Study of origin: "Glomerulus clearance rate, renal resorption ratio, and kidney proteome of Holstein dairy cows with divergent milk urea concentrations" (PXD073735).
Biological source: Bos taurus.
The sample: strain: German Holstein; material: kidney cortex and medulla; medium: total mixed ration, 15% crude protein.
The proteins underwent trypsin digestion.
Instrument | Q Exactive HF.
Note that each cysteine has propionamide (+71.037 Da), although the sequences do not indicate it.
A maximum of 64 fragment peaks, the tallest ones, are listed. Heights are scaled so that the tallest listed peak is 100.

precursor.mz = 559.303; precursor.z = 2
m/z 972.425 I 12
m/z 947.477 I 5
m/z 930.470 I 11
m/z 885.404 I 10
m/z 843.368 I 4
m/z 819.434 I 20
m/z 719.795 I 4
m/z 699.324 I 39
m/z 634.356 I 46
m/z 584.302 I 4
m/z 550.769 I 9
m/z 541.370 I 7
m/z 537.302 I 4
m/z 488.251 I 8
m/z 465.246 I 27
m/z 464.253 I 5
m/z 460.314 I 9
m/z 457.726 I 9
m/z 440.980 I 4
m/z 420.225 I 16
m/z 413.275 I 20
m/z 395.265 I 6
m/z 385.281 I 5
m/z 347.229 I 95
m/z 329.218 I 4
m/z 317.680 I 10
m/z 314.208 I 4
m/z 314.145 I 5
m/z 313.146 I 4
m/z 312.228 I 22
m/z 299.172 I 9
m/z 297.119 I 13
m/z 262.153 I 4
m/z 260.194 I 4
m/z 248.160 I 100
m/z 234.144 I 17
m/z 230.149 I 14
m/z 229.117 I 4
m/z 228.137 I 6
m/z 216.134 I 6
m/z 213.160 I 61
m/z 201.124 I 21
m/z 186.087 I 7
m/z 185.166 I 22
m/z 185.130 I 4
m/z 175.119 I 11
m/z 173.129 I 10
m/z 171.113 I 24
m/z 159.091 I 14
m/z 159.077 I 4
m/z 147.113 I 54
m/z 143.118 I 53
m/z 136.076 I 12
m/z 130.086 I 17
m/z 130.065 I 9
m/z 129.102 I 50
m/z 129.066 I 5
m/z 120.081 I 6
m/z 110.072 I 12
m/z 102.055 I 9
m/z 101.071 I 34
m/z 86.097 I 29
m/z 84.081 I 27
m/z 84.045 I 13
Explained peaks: 147.113 -> y1, 537.302 -> y5, 634.356 -> y6, 317.680 -> y6 2+, 819.434 -> y8, 171.113 -> b2, 299.172 -> b3, 129.102 -> y1-H2O, 130.086 -> y1-NH3, 930.470 -> y9-NH3, 465.246 -> y9-H2O 2+, 143.118 -> a2, 314.145 -> int. QGQ, 488.251 -> int. PGSFV, 84.045 -> imm(Q-NH3), 84.081 -> imm(K-NH3), 101.071 -> imm(Q), 120.081 -> imm(F)
ID: AVQGQPGSFVK, 99%
Modifications: none
Calculated monoisotopic mass: 1116.5928 Da
Explained intensity: 38%
Cleavages seen: 5 of 10
Taxon: Bos taurus
Termini: one end was not made by the enzyme